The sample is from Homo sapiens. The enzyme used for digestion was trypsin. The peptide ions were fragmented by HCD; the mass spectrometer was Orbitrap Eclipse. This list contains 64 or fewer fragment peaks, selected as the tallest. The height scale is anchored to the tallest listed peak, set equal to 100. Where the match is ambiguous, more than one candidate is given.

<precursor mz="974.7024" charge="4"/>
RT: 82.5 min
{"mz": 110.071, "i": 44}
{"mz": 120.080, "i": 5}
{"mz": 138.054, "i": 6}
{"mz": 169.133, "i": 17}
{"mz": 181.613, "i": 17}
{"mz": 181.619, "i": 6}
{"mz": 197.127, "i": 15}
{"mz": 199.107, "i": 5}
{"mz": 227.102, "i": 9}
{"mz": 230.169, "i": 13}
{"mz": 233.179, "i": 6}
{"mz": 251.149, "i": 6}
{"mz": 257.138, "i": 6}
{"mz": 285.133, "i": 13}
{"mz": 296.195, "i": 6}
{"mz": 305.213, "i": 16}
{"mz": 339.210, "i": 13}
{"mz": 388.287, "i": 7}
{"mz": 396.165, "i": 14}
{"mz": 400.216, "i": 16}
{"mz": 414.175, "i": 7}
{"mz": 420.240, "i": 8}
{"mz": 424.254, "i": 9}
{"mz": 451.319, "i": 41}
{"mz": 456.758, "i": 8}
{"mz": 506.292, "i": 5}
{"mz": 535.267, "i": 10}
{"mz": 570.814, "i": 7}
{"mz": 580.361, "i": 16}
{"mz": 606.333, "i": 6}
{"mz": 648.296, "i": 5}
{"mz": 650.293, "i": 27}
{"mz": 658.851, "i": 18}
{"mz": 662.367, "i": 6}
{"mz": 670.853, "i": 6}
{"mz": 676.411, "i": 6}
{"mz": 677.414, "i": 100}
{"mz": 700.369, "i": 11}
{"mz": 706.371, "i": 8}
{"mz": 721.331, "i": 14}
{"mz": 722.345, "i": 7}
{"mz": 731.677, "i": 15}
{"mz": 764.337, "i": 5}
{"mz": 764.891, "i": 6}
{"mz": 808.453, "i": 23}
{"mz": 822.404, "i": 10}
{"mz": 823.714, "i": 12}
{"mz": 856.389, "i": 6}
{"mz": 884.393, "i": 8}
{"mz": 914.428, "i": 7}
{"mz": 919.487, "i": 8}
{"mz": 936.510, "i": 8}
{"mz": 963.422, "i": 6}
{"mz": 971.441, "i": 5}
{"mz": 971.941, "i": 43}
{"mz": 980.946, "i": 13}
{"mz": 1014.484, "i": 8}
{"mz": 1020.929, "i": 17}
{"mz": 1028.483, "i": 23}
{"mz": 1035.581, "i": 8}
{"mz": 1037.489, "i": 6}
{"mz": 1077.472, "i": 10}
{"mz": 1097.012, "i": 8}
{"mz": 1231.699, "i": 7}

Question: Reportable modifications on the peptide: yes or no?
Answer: Yes, report a TMTpro tag on the N-terminus, a TMTpro tag on K6, phosphorylation on T7, phosphorylation on S10 and a TMTpro tag on K24.

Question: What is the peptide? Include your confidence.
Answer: (+304.21)-DDDAYK(+304.21)T(+79.97)EDS(+79.97)DDIHFEPVVQMPEK(+304.21)
Confidence: near certain

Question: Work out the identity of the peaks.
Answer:
451.319,y1
580.361,y2
677.414,y3
339.210,y3++
808.453,y4
936.510,y5
1035.581,y6
1231.699,y8
420.240,b1
535.267,b2
650.293,b3
721.331,b4
884.393,b5
658.851,b6++
919.487,y5-NH3
700.369,b7-H3PO4++
764.891,b8-H3PO4++
822.404,b9-H3PO4++
963.422,b11-H3PO4++
1020.929,b12-H3PO4++
1077.472,b13-H3PO4++
169.133,PV-CO internal
197.127,PV internal
199.107,EP-CO internal
227.102,EP internal
251.149,IH internal
257.138,HF-CO internal
285.133,HF internal
296.195,PVV internal
396.165,HFE-H2O internal
414.175,HFE internal
424.254,PVVQ internal
110.071,immonium H
120.080,immonium F
305.213,intact tag

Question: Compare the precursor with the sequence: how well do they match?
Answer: The calculated m/z is 974.7015, so the error is +0.9 ppm.

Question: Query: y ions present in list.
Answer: y1, y2, y3, y4, y5, y6 and y8.

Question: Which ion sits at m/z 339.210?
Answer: The identity of the m/z 339.210 peak is y3++: the last 3 residues (PEK), charge 2+.